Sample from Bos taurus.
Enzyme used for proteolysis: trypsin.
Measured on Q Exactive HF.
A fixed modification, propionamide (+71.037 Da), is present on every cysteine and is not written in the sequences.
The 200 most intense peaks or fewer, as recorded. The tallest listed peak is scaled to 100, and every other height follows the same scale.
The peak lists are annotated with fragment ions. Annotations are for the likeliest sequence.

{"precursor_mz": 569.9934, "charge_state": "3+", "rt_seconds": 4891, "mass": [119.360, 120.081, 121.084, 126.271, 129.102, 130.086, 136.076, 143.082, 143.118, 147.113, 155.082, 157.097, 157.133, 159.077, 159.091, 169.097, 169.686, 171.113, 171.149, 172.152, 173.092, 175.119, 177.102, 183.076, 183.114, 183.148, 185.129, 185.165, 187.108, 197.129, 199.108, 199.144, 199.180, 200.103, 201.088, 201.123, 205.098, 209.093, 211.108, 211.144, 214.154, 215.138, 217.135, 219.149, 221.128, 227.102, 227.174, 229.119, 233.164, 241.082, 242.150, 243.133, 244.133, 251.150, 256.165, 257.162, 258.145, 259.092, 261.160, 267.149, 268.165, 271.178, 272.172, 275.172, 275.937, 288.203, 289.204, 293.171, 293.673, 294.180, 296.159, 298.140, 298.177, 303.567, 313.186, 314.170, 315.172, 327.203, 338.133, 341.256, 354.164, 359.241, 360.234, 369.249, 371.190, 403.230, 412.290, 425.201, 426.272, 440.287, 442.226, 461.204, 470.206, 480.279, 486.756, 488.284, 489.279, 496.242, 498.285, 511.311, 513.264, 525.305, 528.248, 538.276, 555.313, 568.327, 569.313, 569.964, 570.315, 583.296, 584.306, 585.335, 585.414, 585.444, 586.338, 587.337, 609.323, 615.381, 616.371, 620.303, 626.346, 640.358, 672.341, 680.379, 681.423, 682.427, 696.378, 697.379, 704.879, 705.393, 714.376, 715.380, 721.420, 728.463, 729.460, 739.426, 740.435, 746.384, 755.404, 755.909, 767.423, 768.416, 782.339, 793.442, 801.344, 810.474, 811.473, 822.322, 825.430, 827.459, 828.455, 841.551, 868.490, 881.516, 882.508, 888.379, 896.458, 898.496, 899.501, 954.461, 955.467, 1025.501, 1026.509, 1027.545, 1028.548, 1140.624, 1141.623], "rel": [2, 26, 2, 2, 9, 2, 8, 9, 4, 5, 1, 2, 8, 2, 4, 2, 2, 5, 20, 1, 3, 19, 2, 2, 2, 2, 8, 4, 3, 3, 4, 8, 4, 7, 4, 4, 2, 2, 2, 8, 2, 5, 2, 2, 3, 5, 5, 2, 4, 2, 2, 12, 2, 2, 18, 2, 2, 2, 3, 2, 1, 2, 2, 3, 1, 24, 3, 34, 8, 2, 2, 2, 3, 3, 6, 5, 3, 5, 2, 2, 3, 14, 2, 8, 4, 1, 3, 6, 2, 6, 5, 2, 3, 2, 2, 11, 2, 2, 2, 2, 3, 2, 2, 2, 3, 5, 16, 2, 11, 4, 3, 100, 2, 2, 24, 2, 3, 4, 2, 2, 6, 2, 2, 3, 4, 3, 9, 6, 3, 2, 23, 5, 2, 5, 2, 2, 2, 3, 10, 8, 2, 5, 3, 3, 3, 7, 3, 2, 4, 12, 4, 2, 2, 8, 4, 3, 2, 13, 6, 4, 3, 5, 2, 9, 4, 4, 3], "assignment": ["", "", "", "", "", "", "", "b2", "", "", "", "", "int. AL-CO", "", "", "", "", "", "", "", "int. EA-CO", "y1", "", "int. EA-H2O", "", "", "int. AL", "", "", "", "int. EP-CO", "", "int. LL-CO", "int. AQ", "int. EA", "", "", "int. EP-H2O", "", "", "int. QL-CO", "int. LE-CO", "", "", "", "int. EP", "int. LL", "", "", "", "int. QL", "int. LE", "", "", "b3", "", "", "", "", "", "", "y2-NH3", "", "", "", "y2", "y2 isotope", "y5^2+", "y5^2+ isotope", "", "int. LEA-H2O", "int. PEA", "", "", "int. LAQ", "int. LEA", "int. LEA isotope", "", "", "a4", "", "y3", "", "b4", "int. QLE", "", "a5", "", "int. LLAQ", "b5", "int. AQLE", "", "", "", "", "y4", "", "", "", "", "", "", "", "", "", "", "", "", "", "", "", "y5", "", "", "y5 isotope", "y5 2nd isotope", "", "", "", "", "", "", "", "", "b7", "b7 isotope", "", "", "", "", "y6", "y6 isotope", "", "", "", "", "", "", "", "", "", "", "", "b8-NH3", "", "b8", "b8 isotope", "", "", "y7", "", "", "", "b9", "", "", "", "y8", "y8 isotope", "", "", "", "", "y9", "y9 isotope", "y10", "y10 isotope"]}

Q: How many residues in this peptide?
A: The peptide has 16 residues.

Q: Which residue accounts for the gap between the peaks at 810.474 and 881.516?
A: The observed gap, 71.042, agrees with the residue mass of alanine (A), 71.037.

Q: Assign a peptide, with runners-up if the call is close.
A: {"AALLAQLEALEPEALR": 0.99}

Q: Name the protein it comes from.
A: UDP-N-acetylglucosamine pyrophosphorylase 1 like 1 (UAP1L1, A0AAA9SCQ9), residues 32 to 47.

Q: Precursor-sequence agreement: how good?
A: Calculation gives m/z 569.9928, hence an error of +1.0 ppm.